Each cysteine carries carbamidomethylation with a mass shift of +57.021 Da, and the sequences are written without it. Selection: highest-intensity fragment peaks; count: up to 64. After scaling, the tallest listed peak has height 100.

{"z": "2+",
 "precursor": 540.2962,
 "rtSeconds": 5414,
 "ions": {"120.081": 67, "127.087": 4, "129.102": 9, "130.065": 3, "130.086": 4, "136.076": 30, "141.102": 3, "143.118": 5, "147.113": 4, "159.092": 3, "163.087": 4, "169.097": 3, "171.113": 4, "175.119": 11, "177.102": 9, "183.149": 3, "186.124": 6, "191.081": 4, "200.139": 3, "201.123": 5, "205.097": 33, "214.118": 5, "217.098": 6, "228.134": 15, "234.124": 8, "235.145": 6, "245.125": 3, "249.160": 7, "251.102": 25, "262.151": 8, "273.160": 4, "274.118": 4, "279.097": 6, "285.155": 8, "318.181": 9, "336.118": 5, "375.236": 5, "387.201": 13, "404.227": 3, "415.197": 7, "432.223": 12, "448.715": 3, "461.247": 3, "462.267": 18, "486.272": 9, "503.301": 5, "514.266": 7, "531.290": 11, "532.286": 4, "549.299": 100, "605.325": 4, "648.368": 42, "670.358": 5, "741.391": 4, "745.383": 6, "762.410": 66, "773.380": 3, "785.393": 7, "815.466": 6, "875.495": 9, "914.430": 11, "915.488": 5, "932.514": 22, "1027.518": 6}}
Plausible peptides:
1. FGLNVSSISR [very strong]
Modified residues: none
Elemental formula: C47H78N14O15
Theoretical neutral mass: 1078.5771 Da
Mass error: +0.7 ppm
Intensity explained: 69%
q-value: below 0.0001
Species: Homo sapiens
Order not fixed by the main ion series: none
Ion assignments:
549.299,y5
120.081,F immonium
762.410,y7
648.368,y6
205.097,b2
932.514,y9
462.267,y4
228.134,internal LN
432.223,b4
175.119,y1
531.290,b5
177.102,a2
875.495,y8
318.181,b3
262.151,y2
285.155,internal GLN
415.197,b4-NH3
514.266,b5-NH3
745.383,y7-NH3
186.124,internal NV-CO
143.118,internal GL-CO
915.488,y9-NH3
214.118,internal NV
503.301,a5
201.123,internal SI
375.236,y3
171.113,internal GL
200.139,internal LN-CO
245.125,y2-NH3
404.227,a4

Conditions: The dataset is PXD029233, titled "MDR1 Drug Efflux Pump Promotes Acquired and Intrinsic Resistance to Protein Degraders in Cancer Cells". The biological source of the sample is Homo sapiens. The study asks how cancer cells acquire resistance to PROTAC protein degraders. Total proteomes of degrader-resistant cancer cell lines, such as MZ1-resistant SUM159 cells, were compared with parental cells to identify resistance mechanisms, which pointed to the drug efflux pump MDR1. Protease for the digest: trypsin. Fragmentation: HCD.